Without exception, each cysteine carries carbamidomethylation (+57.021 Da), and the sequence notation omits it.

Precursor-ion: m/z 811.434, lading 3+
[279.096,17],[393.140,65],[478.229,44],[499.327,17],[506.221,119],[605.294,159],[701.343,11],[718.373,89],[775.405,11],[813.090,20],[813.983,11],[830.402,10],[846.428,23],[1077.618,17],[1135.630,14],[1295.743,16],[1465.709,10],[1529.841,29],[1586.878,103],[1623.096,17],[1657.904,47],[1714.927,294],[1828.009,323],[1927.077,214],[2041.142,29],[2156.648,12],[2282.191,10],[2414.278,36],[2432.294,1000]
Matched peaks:
mz,ion
279.10,b2
393.14,b3
478.23,a4
499.33,y5
506.22,b4
605.29,b5
701.34,b6-NH3
718.37,b6
775.41,b7
846.43,b8
1077.62,y21^2
1295.74,y12
1529.84,y14
1586.88,y15
1657.90,y16
1714.93,y17
1828.01,y18
1927.08,y19
2432.29,precursor
Top hit: YDNIVIGAGFSGHGFK(hib)LAPVVGK
Confidence: unlikely, 35%
Other contenders: none close

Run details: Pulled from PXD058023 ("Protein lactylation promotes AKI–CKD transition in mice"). The origin of the sample is Mus musculus. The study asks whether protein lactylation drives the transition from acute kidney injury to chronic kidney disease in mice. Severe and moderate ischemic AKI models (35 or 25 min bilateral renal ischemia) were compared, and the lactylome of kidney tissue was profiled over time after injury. Sample details: material: kidney. Proteins were digested with trypsin. MS/MS acquired on timsTOF Pro. Where isotope peaks gave a fragment's charge, it was converted to its singly charged m/z.